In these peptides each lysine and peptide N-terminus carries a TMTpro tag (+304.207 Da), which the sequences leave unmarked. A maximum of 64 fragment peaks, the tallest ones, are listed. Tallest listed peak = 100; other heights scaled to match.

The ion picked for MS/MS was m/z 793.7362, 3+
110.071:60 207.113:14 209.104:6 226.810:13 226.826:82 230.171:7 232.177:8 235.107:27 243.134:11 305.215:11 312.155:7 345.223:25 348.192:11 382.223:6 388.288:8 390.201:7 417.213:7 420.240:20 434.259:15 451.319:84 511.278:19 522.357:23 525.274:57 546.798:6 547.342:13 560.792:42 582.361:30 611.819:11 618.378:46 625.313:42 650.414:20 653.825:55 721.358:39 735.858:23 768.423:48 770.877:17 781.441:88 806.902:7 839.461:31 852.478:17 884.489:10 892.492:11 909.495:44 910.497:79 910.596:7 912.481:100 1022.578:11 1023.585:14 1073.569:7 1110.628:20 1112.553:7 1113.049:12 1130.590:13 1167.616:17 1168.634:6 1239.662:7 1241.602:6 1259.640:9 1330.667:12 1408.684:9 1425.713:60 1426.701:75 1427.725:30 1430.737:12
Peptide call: ELAYMHAEGYAAGEMK
Chance of being right: 0.99
Could also be: -
PTMs: only the fixed ones | Elemental formula: C93[13C]14H165N21[15N]4O31S2 | Monoisotopic mass: 2378.1896 Da | Precursor error: -1.2 ppm | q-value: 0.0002 | Protein match: Glutamine--fructose-6-phosphate aminotransferase [isomerizing] (glmS, Q6MHW0) | Location: 508-523 | Species: Bdellovibrio bacteriovorus | Residues the ladder does not order: G13-E14
Assigned peaks: 451.319 y1; 582.361 y2; 768.423 y4; 839.461 y5; 420.240 y5^2; 910.497 y6; 1073.569 y7; 1130.590 y8; 1259.640 y9; 1330.667 y10; 434.259 b1; 547.342 b2; 618.378 b3; 781.441 b4; 912.481 b5; 525.274 b6^2; 560.792 b7^2; 625.313 b8^2; 653.825 b9^2; 770.877 b11^2; 892.492 y6-H2O; 1241.602 y9-H2O; 884.489 a5; 207.113 internal AY-CO; 209.104 internal HA; 235.107 internal AY; 348.192 internal LAY; 110.071 imm(H); 305.215 cleaved tag

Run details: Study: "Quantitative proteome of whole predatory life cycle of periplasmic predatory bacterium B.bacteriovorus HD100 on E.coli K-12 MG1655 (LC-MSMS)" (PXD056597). The biological source of the sample is Bdellovibrio bacteriovorus HD100. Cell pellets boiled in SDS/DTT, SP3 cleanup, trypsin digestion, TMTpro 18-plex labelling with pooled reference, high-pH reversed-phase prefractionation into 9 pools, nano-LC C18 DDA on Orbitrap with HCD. The sample: strain: HD100 and K-12 MG1655; material: cell pellet; genotype: wild type; medium: Ca/HEPES buffer. Digested with trypsin. Acquisition instrument: Orbitrap Fusion Lumos.